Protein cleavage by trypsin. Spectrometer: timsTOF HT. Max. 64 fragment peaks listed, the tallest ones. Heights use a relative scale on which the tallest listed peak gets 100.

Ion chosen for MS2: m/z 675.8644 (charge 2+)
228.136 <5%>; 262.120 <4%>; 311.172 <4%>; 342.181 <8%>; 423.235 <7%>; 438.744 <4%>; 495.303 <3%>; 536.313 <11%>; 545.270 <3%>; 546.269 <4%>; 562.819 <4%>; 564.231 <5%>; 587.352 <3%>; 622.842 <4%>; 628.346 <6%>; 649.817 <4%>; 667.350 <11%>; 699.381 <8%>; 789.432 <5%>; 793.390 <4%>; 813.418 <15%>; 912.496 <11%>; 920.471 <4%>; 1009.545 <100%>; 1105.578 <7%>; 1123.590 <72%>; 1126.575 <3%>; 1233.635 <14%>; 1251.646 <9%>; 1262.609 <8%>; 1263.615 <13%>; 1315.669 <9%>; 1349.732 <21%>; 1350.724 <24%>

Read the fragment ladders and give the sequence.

The precursor sits at m/z 675.8644 with charge 2+, so the neutral mass is 1349.714 Da.

Stepping through the y ions from the C-terminus, beginning from water plus a proton (19.018):
y 423.235: +404.217 = a gap that this step does not resolve
y 536.313: +113.078 = L/I
y 699.381: +163.068 = Y
y 813.418: +114.037 = N
y 912.496: +99.078 = V
y 1009.545: +97.049 = P
y 1123.590: +114.045 = N
y 1251.646: +128.056 = Q
What is left from the last y ion to MH+: 99.08 = V

Starting from a proton (1.007), the b series reads from the N-terminus:
b2 228.136: +227.129 = a gap that may be A + R, or L/I + N, or Q + V (this step gives no order)
b3 342.181: +114.045 = N

Reading, N- to C-terminus: VQNPVNYL[gap 404.217] (unresolved stretches are given as masses). Any L could be I.

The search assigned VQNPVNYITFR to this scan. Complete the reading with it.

404.217: TFR, 404.217 by calculation
Total: 1349.709 Da calculated, 1349.714 Da from the precursor.

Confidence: 99%
Annotation: y3 +TFR at 423.235, y4 +I at 536.313, y5 +Y at 699.381, y6 +N at 813.418, y7 +V at 912.496, y8 +P at 1009.545, y9 +N at 1123.590, y10 +Q at 1251.646, b2 +VQ at 228.136, b3 +N at 342.181, y9-H2O at 1105.578, y10-H2O at 1233.635, prec-NH3++ at 667.350, int(NPV) at 311.172